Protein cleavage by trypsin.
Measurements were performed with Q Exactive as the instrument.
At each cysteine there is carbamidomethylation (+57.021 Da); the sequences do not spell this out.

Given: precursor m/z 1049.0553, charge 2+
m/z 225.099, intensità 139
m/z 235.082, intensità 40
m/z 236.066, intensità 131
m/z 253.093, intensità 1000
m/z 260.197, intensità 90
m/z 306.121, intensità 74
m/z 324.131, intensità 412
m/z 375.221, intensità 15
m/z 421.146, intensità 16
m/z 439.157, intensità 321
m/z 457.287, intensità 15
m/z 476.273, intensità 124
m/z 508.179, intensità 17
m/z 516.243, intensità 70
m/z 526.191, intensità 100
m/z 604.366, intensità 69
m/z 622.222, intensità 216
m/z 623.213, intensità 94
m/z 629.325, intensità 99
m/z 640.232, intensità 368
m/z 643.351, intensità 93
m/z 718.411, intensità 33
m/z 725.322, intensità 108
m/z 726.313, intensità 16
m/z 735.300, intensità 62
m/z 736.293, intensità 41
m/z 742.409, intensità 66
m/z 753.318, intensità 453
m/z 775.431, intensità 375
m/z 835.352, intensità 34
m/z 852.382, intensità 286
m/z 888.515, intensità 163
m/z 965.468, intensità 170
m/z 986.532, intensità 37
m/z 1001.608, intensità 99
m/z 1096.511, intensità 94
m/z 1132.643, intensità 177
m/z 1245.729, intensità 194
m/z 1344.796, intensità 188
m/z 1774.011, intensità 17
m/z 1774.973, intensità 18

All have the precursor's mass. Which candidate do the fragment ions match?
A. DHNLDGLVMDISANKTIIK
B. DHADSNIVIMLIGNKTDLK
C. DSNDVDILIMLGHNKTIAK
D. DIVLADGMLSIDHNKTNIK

Best fit: B
The matched b and y ions number 2 for A, 20 for B, 0 for C and 1 for D.

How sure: very high, 99%
Ion assignments: b_2 = 253.093 | b_7 = 753.318 | b_3 = 324.131 | y_7 = 775.431 | b_6 = 640.232 | b_4 = 439.157 | b_8 = 852.382 | b_6-H2O = 622.222 | y_11 = 1245.729 | y_12 = 1344.796 | y_10 = 1132.643 | b_9 = 965.468 | y_8 = 888.515 | a_2 = 225.099 | y_4 = 476.273 | a_7 = 725.322 | b_5 = 526.191 | y_9 = 1001.608 | b_6-NH3 = 623.213 | b_10 = 1096.511 | y_2 = 260.197 | b_3-H2O = 306.121 | y_5 = 604.366 | b_7-H2O = 735.300 | b_7-NH3 = 736.293 | b_2-H2O = 235.082 | b_8-NH3 = 835.352 | y_6 = 718.411 | b_5-H2O = 508.179 | b_4-H2O = 421.146 | internal-IVIM = 457.287 | y_3 = 375.221